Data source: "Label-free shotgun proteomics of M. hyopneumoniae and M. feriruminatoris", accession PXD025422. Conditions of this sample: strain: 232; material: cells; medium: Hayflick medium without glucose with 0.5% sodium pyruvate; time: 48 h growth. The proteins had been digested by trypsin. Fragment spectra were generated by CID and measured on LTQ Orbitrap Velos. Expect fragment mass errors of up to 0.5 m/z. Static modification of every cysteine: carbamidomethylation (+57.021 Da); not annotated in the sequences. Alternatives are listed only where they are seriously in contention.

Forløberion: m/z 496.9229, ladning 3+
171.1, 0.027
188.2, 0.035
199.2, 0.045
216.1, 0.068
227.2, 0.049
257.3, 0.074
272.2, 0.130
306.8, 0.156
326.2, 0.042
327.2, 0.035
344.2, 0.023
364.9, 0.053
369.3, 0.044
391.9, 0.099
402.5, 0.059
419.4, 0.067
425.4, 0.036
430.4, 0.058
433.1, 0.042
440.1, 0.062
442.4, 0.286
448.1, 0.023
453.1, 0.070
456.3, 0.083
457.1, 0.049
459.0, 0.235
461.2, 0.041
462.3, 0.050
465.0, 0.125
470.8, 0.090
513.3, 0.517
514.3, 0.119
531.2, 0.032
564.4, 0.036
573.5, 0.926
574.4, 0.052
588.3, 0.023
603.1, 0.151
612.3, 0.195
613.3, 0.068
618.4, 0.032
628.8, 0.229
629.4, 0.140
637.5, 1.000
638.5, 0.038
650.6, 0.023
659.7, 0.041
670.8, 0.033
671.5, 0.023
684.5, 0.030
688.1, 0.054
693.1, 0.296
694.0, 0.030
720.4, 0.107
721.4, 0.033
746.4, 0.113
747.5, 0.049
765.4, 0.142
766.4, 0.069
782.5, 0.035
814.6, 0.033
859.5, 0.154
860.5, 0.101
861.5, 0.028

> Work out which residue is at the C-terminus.
Arginine, written R.

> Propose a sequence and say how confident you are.
  NTQYVTGLVGSHGR (99%)

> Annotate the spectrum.
637.5,y12^2
573.5,y11^2
513.3,y5
442.4,y9^2
459.0,y13^3
612.3,y6
306.8,y6^2
859.5,b8-H2O
765.4,y8-NH3
629.4,b12^2
514.3,y5 M+1
746.4,b7-H2O
860.5,b8-H2O M+1
391.9,y8^2
456.3,y4
766.4,y8-NH3 M+1
613.3,y6 M+1
216.1,b2
747.5,b7-H2O M+1
369.3,y3
326.2,b3-H2O
188.2,a2
782.5,y8
588.3,b5-H2O
344.2,b3

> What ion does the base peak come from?
The signal at m/z 637.5 is annotated y12^2: the last 12 residues (QYVTGLVGSHGR), charge 2+.

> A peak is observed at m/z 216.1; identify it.
That peak, m/z 216.1, is b2: the first 2 residues (NT), charge 1+.

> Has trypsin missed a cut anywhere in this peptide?
None.